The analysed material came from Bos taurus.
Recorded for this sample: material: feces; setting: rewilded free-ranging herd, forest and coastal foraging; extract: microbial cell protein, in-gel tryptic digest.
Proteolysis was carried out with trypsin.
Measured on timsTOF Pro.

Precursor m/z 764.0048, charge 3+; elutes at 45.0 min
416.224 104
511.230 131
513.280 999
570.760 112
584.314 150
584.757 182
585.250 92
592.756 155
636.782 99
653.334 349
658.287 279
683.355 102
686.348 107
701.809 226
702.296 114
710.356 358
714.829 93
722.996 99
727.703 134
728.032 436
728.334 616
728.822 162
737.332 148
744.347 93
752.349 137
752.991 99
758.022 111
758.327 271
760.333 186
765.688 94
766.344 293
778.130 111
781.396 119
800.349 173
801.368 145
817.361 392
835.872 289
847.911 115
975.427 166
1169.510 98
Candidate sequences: none found
Neutral mass: 2288.993 Da